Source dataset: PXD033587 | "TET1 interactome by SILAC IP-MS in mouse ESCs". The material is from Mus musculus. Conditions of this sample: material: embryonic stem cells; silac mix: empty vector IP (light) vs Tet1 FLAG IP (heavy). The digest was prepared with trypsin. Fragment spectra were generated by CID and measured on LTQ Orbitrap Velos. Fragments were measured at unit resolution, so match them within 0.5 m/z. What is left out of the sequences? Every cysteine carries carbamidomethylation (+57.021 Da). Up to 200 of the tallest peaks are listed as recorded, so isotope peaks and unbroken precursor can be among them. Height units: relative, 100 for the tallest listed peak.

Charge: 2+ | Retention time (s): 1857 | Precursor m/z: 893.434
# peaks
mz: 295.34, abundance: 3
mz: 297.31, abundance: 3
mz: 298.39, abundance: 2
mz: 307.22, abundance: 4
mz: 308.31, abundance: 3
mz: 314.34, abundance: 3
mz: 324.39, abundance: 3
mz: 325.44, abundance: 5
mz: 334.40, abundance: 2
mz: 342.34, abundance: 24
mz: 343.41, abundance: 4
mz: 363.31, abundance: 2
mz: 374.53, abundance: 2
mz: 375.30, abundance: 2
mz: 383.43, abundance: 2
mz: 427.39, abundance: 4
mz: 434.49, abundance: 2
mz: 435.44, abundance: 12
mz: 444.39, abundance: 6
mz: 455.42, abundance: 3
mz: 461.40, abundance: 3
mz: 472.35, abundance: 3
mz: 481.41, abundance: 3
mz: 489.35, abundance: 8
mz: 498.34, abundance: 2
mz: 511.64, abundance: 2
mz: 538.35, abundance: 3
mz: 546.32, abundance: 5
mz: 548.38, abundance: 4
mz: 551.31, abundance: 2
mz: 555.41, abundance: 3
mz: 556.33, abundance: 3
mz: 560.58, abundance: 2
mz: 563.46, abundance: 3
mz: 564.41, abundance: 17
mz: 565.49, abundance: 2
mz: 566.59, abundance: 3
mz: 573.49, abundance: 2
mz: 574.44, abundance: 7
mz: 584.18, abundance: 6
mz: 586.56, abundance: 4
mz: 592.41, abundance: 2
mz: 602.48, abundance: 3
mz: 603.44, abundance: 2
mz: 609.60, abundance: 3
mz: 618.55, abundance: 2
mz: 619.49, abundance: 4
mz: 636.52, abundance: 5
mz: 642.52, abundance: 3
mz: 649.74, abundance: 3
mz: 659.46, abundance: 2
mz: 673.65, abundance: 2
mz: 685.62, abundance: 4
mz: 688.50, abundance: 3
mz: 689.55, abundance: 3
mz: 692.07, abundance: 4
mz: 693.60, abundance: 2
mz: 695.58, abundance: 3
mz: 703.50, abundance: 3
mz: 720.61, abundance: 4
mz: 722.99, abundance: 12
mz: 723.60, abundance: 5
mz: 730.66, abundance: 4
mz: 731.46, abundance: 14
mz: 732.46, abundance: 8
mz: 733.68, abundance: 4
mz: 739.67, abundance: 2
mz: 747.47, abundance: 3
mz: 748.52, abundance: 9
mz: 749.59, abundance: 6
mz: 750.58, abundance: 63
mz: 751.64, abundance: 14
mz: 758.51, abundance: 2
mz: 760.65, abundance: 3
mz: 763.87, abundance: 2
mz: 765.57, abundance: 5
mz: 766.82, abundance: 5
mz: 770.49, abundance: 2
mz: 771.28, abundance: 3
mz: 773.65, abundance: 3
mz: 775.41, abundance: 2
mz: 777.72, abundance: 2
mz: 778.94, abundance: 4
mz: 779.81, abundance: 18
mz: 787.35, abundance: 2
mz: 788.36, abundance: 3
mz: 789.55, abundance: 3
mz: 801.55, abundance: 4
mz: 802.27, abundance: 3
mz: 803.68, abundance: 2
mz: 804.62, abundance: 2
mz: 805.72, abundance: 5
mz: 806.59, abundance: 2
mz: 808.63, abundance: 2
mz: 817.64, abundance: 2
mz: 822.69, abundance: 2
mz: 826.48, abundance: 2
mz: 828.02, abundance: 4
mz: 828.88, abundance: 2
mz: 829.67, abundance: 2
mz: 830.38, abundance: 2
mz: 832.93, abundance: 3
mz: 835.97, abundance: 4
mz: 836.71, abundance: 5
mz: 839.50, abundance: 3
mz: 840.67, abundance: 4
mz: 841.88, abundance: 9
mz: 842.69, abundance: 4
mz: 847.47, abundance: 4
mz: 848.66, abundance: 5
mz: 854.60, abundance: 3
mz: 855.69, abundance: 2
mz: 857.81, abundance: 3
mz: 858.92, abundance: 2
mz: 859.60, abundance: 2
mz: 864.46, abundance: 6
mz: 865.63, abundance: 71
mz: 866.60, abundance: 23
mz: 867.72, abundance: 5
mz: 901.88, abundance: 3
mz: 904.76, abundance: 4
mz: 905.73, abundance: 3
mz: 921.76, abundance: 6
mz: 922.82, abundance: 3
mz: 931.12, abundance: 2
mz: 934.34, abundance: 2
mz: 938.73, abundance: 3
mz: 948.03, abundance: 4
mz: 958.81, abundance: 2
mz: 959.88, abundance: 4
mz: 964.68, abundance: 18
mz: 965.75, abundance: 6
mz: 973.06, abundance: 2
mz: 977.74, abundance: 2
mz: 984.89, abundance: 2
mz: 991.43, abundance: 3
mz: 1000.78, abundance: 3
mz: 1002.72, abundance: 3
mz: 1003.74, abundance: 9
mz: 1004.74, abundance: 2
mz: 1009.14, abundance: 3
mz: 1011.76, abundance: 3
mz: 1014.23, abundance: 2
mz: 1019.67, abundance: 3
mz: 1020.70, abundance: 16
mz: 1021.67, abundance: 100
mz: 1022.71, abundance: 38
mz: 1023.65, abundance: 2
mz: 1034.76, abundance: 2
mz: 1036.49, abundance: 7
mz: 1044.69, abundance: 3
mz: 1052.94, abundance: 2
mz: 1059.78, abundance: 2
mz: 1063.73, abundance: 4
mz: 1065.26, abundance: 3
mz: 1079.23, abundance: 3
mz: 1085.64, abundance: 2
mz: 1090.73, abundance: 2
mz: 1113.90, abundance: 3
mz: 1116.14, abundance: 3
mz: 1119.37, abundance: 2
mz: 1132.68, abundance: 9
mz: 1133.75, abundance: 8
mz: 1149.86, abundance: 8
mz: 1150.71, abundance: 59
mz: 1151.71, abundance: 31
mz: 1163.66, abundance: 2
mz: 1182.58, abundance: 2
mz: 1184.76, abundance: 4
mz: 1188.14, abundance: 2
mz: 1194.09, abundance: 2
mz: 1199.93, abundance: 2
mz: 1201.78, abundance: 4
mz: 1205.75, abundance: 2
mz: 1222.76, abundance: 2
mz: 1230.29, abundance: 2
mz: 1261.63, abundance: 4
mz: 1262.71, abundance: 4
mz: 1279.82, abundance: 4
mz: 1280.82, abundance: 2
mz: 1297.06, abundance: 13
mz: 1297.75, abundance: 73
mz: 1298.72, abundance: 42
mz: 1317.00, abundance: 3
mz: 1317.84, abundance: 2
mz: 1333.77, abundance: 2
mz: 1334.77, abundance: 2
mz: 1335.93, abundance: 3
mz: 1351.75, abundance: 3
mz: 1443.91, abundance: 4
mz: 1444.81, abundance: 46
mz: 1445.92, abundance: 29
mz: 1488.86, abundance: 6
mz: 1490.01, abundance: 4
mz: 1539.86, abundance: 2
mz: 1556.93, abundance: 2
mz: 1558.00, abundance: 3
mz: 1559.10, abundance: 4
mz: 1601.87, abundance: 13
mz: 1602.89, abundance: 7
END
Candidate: NNLFFEGVDWEHIR(+10) [near certain, 99%]
Chemical formula: C76[13C]6H114N18[15N]4O23
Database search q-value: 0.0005
Protein: Serine/threonine-protein kinase 38 (Stk38, Q91VJ4)
Protein positions: 378-391
Neutral mass: 1784.853 Da
Residues whose order the peaks leave open: none
What each peak is: 1021.67: y8, 1297.75: y10, 865.63: y6, 750.58: y5, 1150.71: y9, 1444.81: y11, 1298.72: y10+i, 1022.71: y8+i, 1151.71: y9+i, 1445.92: y11+i, 342.34: b3, 866.60: y6+i, 964.68: y7, 779.81: y12^2, 564.41: y4, 751.64: y5+i, 1601.87: b13, 435.44: y3, 722.99: y11^2, 1003.74: y8-18, 748.52: b6-17, 1132.68: y9-18, 489.35: b4, 1602.89: b13+i, 965.75: y7+i, 1488.86: b12, 636.52: b5, 765.57: b6, 1490.01: b12+i, 619.49: b5-17, 472.35: b4-17, 461.40: a4, 1351.75: b11, 314.34: a3, 324.39: b3-18, 1558.00: y12, 747.47: b6-18, 1222.76: b10, 1004.74: y8-18+i, 298.39: y2, 1539.86: y12-18, 565.49: y4+i, 1333.77: b11-18